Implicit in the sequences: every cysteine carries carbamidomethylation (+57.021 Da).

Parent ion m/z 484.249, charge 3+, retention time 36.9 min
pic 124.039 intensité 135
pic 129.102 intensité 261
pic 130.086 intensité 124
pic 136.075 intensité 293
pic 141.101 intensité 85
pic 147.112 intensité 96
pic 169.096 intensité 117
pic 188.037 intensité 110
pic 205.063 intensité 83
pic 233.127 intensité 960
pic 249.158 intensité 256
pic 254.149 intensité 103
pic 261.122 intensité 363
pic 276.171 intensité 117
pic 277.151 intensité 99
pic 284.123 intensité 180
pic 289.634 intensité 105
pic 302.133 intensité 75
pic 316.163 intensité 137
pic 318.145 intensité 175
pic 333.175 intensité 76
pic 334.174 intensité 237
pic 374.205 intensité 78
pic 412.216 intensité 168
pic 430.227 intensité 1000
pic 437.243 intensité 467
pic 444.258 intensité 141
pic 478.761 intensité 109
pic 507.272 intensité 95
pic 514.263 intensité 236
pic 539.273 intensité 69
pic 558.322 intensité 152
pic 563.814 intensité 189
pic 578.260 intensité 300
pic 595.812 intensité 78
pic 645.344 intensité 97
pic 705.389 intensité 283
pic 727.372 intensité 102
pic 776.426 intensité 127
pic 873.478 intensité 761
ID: PYLGM(ox)PAFKPGEK
ID confidence: near certain
PTMs: oxidation on M5
Calculated monoisotopic mass: 1449.7326 Da
Protein's organism: Homo sapiens
Order taken from the database: P1-Y2, G4-M5, G11-E12
Identified fragments: 147.11 is y1 | 333.18 is y3 | 430.23 is y4 | 558.32 is y5 | 705.39 is y6 | 776.43 is y7 | 873.48 is y8 | 437.24 is y8(2+) | 539.27 is y10(2+) | 595.81 is y11(2+) | 261.12 is b2 | 374.21 is b3 | 578.26 is b5 | 129.10 is y1-H2O | 130.09 is y1-NH3 | 412.22 is y4-H2O | 507.27 is y10-CH4SO(2+) | 563.81 is y11-CH4SO(2+) | 514.26 is b5-CH4SO | 233.13 is a2 | 141.10 is int. PA-CO | 169.10 is int. PA | 205.06 is int. GM(ox) | 249.16 is int. YL-CO | 276.17 is int. FK | 277.15 is int. YL | 284.12 is int. PGE | 316.16 is int. PAF | 318.15 is int. LGM(ox) | 334.17 is int. YLG | 444.26 is int. PAFK | 136.08 is Imm-Y

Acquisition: Sample species: Homo sapiens. Method used for fragmentation: HCD.